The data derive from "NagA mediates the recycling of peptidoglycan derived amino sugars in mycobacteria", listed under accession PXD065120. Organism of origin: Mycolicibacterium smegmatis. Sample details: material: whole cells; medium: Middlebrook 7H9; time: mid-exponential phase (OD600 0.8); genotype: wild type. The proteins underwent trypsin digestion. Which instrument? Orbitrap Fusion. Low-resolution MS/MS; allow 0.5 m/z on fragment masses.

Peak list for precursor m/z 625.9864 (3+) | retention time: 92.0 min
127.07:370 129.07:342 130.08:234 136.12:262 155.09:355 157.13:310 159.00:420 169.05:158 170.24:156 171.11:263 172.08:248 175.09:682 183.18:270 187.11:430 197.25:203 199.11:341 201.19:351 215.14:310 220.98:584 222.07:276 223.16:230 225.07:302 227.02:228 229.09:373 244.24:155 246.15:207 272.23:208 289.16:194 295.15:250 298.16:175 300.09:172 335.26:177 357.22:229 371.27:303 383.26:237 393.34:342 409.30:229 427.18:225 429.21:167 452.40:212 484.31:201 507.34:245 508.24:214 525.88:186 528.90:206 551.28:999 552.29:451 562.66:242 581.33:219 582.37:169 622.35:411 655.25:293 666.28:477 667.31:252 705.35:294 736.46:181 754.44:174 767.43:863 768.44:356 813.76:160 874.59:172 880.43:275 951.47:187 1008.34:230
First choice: GNPTVEVEVALTDGTFAR
Conf.: secure
Formula: C81H130N22O29
Theoretical neutral mass: 1874.9374 Da
Explained intensity: 32%
Backbone bonds with an ion: 9 of 17
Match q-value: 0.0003
Protein's organism: Mycolicibacterium smegmatis
Residues whose order the peaks leave open: G1-E8, G14-T15
Labelled peaks: y1 = 175.09, y2 = 246.15, y3 = 393.34, y3(2+) = 197.25, y5 = 551.28, y6 = 666.28, y7 = 767.43, y8 = 880.43, y9 = 951.47, y10(2+) = 525.88, y1-18 = 157.13, y11-18(2+) or b6-17 = 581.33, y5+i = 552.29, y6+i = 667.31, y7+i = 768.44